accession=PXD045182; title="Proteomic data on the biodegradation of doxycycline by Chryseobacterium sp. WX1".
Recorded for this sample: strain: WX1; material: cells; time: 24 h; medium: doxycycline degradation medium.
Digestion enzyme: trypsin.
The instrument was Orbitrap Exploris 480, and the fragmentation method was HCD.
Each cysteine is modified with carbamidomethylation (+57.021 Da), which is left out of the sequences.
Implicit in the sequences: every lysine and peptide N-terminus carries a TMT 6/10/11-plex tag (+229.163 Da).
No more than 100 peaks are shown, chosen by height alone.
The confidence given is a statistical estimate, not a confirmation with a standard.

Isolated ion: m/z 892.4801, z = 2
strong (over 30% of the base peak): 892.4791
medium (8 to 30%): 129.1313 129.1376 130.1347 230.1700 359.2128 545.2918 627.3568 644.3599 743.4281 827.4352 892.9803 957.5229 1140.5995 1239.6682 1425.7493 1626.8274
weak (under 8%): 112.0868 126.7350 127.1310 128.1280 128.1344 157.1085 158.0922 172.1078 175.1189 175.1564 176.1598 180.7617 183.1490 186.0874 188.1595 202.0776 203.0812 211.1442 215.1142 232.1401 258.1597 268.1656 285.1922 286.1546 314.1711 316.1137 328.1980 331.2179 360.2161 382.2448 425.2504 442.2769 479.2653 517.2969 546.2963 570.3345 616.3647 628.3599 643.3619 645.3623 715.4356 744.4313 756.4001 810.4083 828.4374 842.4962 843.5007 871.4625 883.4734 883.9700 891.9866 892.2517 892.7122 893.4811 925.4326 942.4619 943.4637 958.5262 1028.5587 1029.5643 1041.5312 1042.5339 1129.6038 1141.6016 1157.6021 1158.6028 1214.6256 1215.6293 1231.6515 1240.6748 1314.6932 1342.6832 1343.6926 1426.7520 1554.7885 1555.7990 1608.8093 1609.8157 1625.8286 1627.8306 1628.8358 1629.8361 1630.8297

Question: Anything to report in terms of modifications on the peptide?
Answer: No modifications to list.

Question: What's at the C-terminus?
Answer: The residue is arginine (R).

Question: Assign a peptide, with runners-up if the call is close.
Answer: {"EWVVVDAEGQPLGR": "99%"}

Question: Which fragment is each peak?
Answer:
imm(R-NH3)	112.0868
reporter	127.1310
reporter	128.1280
reporter	128.1344
reporter	129.1313
reporter	129.1376
reporter	130.1347
y_1-H2O	157.1085
y_1-NH3	158.0922
y_1	175.1189
int(PL-CO)	183.1490
int(GQ)	186.0874
int(PL)	211.1442
y_2-NH3	215.1142
tag ion	230.1700
y_2	232.1401
int(WV-CO)	258.1597
int(PLG)	268.1656
int(WV)	286.1546
int(VVD)	314.1711
int(DAE)	316.1137
y_3-NH3	328.1980
a_1	331.2179
b_1	359.2128
b_1 iso1	360.2161
y_4-NH3	425.2504
y_4	442.2769
a_2	517.2969
b_2	545.2918
b_2 iso1	546.2963
y_5	570.3345
a_3	616.3647
y_6	627.3568
y_6 iso1	628.3599
b_3	644.3599
b_3 iso1	645.3623
a_4	715.4356
b_4	743.4281
b_4 iso1	744.4313
y_7	756.4001
y_8-NH3	810.4083
y_8	827.4352
y_8 iso1	828.4374
b_5	842.4962
b_5 iso1	843.5007
precursor-H2O++	883.4734
precursor-H2O++ iso1	883.9700
precursor++	892.4791
precursor++ iso1	892.9803
precursor++ iso2	893.4811
y_9-NH3	925.4326
y_9	942.4619
y_9 iso1	943.4637
b_6	957.5229
b_6 iso1	958.5262
b_7	1028.5587
b_7 iso1	1029.5643
y_10	1041.5312
y_10 iso1	1042.5339
a_8	1129.6038
y_11	1140.5995
y_11 iso1	1141.6016
b_8	1157.6021
b_8 iso1	1158.6028
b_9	1214.6256
b_9 iso1	1215.6293
y_12	1239.6682
y_12 iso1	1240.6748
a_10	1314.6932
b_10	1342.6832
b_10 iso1	1343.6926
y_13	1425.7493
y_13 iso1	1426.7520